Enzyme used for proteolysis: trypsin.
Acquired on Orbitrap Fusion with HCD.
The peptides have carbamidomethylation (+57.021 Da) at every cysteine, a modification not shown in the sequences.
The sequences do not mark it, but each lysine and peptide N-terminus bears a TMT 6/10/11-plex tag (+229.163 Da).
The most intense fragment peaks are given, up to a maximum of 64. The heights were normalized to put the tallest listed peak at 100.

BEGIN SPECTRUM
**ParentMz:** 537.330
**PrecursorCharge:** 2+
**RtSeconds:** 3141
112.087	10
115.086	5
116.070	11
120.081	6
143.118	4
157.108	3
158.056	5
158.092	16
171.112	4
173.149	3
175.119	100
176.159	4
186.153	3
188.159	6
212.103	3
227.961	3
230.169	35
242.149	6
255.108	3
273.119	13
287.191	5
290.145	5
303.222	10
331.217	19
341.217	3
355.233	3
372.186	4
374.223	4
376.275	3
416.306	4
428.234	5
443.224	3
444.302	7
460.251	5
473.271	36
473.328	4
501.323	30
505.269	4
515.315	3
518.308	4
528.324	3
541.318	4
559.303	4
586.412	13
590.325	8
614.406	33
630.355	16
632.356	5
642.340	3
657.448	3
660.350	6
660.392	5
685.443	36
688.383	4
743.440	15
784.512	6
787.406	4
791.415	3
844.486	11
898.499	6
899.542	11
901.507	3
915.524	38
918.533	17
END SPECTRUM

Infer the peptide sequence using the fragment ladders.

The neutral mass is 1072.645 Da for the 2+ precursor at m/z 537.330.

We read the y series from the C-terminus, starting from water plus a proton (19.018):
y1 175.119: +156.101 = R
y2 290.145: +115.026 = D
y4 460.251: +170.106 = maybe A + V, or G + L/I; order not shown
y6 630.355: +170.104 = maybe A + V, or G + L/I; order not shown
y7 743.440: +113.085 = L/I
From the final y ion to the full peptide (MH+): 330.21 = T with the terminal +229.16

b series, read from the N-terminus, starting from a proton (1.007):
b1 331.217: +330.210 = T with the terminal +229.16
b2 444.302: +113.085 = L/I
b3 501.323: +57.021 = G
b4 614.406: +113.083 = L/I
b5 685.443: +71.037 = A
b6 784.512: +99.069 = V
b7 899.542: +115.030 = D
MH+ minus water minus the last b ion: 156.10 = R

The match is TIGIAVDR (calculated mass 1072.644 Da). Note that the steps do not separate L from I.

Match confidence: confident
Fragment assignments: immonium R-NH3 112.087, internal IG-CO 143.118, y1-H2O 157.108, y1-NH3 158.092, internal IG 171.112, y1 175.119, intact tag 230.169, internal GIA 242.149, y2-NH3 273.119, y2 290.145, a1 303.222, b1 331.217, internal GIAV 341.217, internal IGIA 355.233, y3-NH3 372.186, a2 416.306, y4-NH3 443.224, b2 444.302, y4 460.251, a3 473.328, b3 501.323, prec-H2O^2+ 528.324, a4 586.412, b4 614.406, y6 630.355, a5 657.448, b5 685.443, y7 743.440, b6 784.512, b7 899.542